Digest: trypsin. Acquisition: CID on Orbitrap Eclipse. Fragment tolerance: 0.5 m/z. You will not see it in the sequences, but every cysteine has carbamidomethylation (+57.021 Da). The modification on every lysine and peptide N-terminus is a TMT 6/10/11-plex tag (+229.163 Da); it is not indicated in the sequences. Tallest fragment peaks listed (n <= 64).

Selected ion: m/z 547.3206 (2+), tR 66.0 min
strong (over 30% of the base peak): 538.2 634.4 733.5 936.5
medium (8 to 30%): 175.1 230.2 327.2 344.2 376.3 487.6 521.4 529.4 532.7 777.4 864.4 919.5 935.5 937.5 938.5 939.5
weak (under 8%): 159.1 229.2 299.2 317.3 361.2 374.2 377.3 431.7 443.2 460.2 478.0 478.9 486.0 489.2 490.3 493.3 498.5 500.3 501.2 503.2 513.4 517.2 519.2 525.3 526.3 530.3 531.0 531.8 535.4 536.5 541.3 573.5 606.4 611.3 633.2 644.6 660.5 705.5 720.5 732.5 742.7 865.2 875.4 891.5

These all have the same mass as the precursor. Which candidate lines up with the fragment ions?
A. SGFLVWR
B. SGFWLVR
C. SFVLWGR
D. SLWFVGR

Answer: A
Match counts for b and y ions: 12 for A, 8 for B, 5 for C and 5 for D.

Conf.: confident
Assignments: 159.1 imm W, 175.1 y1, 317.3 b1, 344.2 y2-NH3, 361.2 y2, 374.2 b2, 443.2 y3-NH3, 460.2 y3, 493.3 a3, 503.2 b3-H2O, 521.4 b3, 538.2 precursor-H2O 2+, 573.5 y4, 606.4 a4, 634.4 b4, 720.5 y5, 733.5 b5, 777.4 y6, 891.5 a6, 919.5 b6